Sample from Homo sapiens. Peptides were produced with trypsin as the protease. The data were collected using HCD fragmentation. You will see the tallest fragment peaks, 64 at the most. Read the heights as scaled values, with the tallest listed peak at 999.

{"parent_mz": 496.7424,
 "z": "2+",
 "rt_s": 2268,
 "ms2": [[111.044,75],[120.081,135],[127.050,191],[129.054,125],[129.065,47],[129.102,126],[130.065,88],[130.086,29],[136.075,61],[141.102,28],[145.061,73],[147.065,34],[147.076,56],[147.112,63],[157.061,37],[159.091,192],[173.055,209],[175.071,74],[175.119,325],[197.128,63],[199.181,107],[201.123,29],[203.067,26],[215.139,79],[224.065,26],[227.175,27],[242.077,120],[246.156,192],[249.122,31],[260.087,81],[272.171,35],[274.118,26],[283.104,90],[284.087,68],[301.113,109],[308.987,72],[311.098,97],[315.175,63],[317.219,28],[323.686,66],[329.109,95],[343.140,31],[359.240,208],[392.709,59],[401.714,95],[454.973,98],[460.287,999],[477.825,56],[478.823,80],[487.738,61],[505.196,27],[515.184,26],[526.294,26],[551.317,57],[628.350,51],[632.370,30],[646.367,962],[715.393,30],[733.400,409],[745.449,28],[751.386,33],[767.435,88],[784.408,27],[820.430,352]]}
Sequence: GDSSWTLAR (99%)
Modified residues: none | Intensity explained: 68% | Bond coverage: 7 of 8 | Precursor neutral mass: 991.470 Da | Order not fixed by the main ion series: G1-D2
Fragment annotation: 460.29: y(4); 646.37: y(5); 733.40: y(6); 820.43: y(7); 175.12: y(1); 173.06: b(2); 359.24: y(3); 159.09: W immonium; 246.16: y(2); 242.08: b(3)-H2O; 401.71: y(7)-H2O++; 329.11: b(4)-H2O; 260.09: b(3); 215.14: int. TL; 175.07: int. SS; 145.06: a(2); 323.69: y(5)++; 315.18: y(5)-NH3++; 197.13: int. TL-H2O; 487.74: precursor-H2O++; 147.08: int. SS-CO; 628.35: y(5)-H2O; 157.06: int. SS-H2O; 715.39: y(6)-H2O; 515.18: b(5)-H2O; 274.12: int. SW; 203.07: int. DS